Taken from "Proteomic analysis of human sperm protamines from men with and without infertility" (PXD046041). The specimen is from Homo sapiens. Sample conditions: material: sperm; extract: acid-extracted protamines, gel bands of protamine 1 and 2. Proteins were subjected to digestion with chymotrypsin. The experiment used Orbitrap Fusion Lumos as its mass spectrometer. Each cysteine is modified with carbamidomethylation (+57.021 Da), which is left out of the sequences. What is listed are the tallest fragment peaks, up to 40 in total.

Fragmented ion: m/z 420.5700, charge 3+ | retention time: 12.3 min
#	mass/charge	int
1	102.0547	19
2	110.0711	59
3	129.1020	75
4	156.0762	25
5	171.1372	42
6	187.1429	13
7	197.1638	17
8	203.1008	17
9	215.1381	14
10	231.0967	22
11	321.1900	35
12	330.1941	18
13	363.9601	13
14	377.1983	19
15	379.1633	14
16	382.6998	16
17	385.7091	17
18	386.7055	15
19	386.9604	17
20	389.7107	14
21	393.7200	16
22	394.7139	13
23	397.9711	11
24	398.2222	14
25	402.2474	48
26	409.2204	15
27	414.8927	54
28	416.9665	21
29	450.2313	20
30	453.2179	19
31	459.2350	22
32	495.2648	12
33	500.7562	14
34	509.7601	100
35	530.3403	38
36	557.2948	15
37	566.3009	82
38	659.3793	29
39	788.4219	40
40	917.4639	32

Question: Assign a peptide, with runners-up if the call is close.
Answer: KLTEEEKNRL
Match probability: 99%
Other possibilities: none in contention

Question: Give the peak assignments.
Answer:
- 102.0547: imm. E
- 187.1429: internal LT-CO
- 203.1008: internal TE-CO
- 215.1381: internal LT
- 231.0967: internal TE
- 321.1900: y5-H2O++
- 330.1941: y5++
- 385.7091: y6-H2O++
- 394.7139: y6++
- 402.2474: y3+
- 414.8927: parent-NH3+++
- 450.2313: y7-H2O++
- 459.2350: y7++
- 500.7562: y8-H2O++
- 509.7601: y8++
- 530.3403: y4+
- 557.2948: y9-H2O++
- 566.3009: y9++
- 659.3793: y5+
- 788.4219: y6+
- 917.4639: y7+

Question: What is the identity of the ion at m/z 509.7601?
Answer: What appears at m/z 509.7601 is y8++, namely the last 8 residues (TEEEKNRL), charge 2+.